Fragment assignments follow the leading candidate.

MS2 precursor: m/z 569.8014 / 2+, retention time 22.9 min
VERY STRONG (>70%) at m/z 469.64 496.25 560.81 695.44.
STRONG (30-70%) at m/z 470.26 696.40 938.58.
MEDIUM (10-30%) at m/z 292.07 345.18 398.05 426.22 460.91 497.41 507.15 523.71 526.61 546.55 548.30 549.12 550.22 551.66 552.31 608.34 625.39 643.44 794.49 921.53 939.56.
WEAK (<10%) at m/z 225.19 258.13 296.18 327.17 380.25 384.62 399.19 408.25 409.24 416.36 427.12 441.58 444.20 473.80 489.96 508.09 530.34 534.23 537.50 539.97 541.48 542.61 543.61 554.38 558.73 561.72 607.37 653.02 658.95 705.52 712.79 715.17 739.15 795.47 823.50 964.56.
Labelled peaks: b3+ 258.13 | b4-H2O+ 327.17 | b4+ 345.18 | y7++ 398.05 | a5+ 416.36 | b5-H2O+ 426.22 | b5-H2O+ M+1 427.12 | b5+ 444.20 | y9++ 469.64 | y4+ 496.25 | y4+ M+1 497.41 | y10++ 526.61 | b6-H2O+ 554.38 | prec-H2O++ 560.81 | b7-H2O+ 625.39 | b7+ 643.44 | y6+ 695.44 | y6+ M+1 696.40 | y7+ 794.49 | y7+ M+1 795.47 | y9-NH3+ 921.53 | y9+ 938.58 | y9+ M+1 939.56 | b10+ 964.56
Hits:
* SLGSVQAPSHR (secure)
Modified residues: none; Formula: C47H79N17O16; Backbone bonds with an ion: 7 of 10; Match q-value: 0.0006; Residues the ladder does not order: Q6-A7, P8-H10

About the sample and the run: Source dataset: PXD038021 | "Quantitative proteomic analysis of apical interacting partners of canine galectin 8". The biological material was derived from Canis lupus familiaris. Conditions of this sample: treatment: GST-galectin 8 pull-down; extract: apical biotinylation and two-step affinity purification. Cleaved with trypsin. Spectra were recorded on LTQ Orbitrap Elite using CID fragmentation. Fragment masses are of low resolution, good to about 0.5 m/z.